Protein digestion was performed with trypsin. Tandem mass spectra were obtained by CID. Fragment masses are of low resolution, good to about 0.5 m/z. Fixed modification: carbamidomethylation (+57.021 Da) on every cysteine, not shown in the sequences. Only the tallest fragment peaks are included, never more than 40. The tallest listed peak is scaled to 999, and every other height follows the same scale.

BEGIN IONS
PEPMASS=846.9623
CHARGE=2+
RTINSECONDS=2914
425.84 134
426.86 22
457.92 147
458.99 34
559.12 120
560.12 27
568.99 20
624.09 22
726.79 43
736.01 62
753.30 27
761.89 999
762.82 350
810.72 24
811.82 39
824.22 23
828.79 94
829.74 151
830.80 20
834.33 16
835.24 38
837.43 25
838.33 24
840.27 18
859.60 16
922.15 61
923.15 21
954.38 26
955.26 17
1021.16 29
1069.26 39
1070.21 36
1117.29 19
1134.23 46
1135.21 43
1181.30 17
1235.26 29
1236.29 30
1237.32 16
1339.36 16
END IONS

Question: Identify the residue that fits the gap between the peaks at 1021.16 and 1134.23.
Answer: Taking the difference yields 113.07, in agreement with leucine or isoleucine (L/I), residue mass 113.08.

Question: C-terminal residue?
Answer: That is lysine (K).

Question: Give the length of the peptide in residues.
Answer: 16 residues.

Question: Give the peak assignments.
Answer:
- y4, 457.92
- y5 +T, 559.12
- y9, 954.38
- y10 +D, 1069.26
- y14^2, 761.89
- b6, 624.09
- b10, 1021.16
- b11 +I, 1134.23
- b12 +T, 1235.26
- b8-H2O, 835.24
- b11-NH3, 1117.29
- a9, 922.15
- y4 M+1, 458.99
- y5 M+1, 560.12
- y9 M+1, 955.26

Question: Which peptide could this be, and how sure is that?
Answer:
1. AVPENIDNPAITPITK, 99%

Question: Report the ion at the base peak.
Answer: m/z 761.89 = y14^2; the last 14 residues (PENIDNPAITPITK), charge 2+.

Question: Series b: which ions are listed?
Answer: b6, b10, b11 and b12.

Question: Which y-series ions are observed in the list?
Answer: y4, y5, y9, y10 and y14.